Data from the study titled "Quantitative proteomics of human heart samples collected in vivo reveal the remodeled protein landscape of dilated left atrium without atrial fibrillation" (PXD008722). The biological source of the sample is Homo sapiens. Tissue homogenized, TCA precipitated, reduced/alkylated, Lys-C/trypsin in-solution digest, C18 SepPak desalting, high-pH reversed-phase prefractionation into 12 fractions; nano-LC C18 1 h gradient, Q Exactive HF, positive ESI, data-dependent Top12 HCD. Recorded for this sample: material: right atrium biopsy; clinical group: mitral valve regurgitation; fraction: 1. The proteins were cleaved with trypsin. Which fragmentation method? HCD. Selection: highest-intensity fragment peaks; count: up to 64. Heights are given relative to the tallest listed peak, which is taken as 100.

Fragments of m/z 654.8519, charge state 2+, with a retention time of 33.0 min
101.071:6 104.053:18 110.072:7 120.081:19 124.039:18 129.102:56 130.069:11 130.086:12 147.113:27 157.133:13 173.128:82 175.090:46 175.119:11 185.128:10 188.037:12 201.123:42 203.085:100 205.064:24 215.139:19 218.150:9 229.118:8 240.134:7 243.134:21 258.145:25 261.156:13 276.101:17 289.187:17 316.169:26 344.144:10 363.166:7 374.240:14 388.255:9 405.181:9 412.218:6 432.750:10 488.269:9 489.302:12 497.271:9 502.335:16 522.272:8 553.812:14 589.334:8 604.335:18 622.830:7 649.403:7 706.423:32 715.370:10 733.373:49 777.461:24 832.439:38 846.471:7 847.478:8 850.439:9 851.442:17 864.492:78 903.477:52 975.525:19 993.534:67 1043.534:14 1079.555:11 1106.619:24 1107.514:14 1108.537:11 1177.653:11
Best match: MAIESAGFKLNK
Assignment confidence: 0.99
Modifications: none | Chemical formula: C58H97N15O17S | Calculated monoisotopic mass: 1307.6908 Da | Error: -1.2 ppm | Intensity explained: 54% | Cleavages seen: 11 of 11 | From protein: Calpain-1 catalytic subunit (CAPN1, P07384) | Location: 642-653 | Measured neutral mass: 1307.689 Da
Annotated peaks:
imm(M) 104.053
imm(F) 120.081
y1-H2O 129.102
y1-NH3 130.086
y1 147.113
int AI-CO 157.133
a2 175.090
int AI 185.128
b2 203.085
int IE-CO 215.139
int IE 243.134
y2 261.156
b3 316.169
int SAGF 363.166
y3 374.240
y8^2 432.750
y9-H2O^2 488.269
y9^2 497.271
y4 502.335
y10^2 553.812
y11^2 589.334
y5 649.403
y6 706.423
y7 777.461
y8 864.492
y9-H2O 975.525
y9 993.534
y10 1106.619
y11 1177.653
Further peaks fit a co-eluting peptide: SLGM(+15.99)AVEDTVAAK (2+), giving b2 201.123, y2 218.150, b3 258.145, y3 289.187, y4 388.255, b4 405.181, y5 489.302, y7 733.373, y8 832.439, y9 903.477